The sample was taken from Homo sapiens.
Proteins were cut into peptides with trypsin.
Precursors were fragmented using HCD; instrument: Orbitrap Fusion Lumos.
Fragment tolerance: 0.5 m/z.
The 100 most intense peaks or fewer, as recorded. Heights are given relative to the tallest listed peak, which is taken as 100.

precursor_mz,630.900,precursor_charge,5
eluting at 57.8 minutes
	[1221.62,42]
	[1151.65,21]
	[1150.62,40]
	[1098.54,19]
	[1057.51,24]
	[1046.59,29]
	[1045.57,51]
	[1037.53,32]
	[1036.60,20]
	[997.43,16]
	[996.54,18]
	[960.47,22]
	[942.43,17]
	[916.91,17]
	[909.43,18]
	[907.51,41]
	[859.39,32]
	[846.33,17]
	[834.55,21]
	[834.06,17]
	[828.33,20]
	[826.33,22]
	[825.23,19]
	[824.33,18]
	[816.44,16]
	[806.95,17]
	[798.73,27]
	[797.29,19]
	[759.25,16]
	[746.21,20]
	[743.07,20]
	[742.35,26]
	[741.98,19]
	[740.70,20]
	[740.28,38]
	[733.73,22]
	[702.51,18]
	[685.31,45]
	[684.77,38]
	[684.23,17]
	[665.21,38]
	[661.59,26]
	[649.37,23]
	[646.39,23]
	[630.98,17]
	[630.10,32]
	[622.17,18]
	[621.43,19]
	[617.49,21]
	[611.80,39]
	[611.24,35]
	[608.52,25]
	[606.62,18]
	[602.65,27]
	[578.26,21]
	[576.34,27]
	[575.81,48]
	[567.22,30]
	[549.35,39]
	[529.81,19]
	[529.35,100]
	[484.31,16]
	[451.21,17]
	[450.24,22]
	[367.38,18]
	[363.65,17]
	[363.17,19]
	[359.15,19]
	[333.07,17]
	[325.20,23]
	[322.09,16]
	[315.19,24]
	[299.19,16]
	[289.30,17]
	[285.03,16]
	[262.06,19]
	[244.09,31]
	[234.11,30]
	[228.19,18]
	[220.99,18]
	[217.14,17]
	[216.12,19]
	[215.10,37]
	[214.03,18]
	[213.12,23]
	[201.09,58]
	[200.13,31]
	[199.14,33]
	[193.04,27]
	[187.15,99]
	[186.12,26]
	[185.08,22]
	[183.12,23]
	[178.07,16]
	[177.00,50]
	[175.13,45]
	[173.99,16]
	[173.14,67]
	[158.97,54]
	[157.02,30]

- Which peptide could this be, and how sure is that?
  1. GYFHTFAGDTC(cam)QVALNFANEEEAKKFR | 0.99

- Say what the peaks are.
  175.13: y1, 193.04: a2, 220.99: b2, 322.09: y2, 450.24: y3, 549.35: b10++, 575.81: y9++, 578.26: y4 or a5, 649.37: y5, 741.98: y12++, 743.07: b13++, 798.73: y13++, 824.33: b7, 834.06: y14++, 907.51: y7, 996.54: b9, 1036.60: y8, 1150.62: y9, 1151.65: y9 iso1, 1221.62: y10

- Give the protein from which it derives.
  Actin nucleation-promoting factor WASL (WASL, O00401), residues 105 to 131.

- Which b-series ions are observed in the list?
  b2, b7, b9, b10 and b13.